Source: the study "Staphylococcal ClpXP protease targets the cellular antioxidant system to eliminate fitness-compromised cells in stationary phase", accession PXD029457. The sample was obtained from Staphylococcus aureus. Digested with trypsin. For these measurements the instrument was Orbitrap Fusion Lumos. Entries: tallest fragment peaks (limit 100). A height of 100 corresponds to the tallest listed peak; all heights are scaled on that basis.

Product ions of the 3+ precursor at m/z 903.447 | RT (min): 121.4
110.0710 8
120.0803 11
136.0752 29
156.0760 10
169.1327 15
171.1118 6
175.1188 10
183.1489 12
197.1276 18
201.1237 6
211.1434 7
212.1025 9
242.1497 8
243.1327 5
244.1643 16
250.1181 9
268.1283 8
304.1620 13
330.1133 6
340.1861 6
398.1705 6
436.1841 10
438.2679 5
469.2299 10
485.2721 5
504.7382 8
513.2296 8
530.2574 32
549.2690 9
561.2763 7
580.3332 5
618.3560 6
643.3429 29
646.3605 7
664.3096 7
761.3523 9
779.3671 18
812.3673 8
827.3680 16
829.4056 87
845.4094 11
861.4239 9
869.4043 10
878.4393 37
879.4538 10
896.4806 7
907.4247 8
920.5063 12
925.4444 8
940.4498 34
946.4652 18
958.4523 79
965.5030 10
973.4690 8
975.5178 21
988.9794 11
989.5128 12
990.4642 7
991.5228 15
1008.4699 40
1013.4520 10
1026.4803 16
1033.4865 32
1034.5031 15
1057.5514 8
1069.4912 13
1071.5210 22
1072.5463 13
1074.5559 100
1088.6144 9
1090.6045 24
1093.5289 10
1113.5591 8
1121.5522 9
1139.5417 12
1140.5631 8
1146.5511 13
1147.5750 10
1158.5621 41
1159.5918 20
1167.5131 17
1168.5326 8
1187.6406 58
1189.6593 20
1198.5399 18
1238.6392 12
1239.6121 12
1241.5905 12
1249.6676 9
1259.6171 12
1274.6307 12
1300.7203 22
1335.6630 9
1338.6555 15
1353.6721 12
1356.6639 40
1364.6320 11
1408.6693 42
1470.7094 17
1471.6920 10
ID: YPEFTSSLTLVNPTSIEGELPEER - near certain, 99%
PTMs: none | Elemental formula: C120H186N28O43 | Theoretical neutral mass: 2707.3229 Da | Explained intensity: 38% | Cleavages seen: 13 of 23 | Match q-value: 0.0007 | Measured neutral mass: 2707.319 Da
Matched peaks: 829.4056 = y7, 958.4523 = y8, 1158.5621 = y10, 1356.6639 = y12, 1008.4699 = b9-H2O, 940.4498 = y8-H2O, 530.2574 = y4, 136.0752 = Imm-Y, 643.3429 = y5, 1071.5210 = y9, 1470.7094 = y13, 1026.4803 = b9, 1338.6555 = y12-H2O, 304.1620 = y2, 1238.6392 = b11, 1259.6171 = y11, 1241.5905 = y11-H2O, 120.0803 = Imm-F, 469.2299 = internal ELPE, 175.1188 = y1, 1335.6630 = b12-NH3, 1121.5522 = b10-H2O, 1140.5631 = y10-H2O, 513.2296 = y4-NH3, 925.4444 = b8, 812.3673 = y7-NH3, 907.4247 = b8-H2O, 340.1861 = internal ELP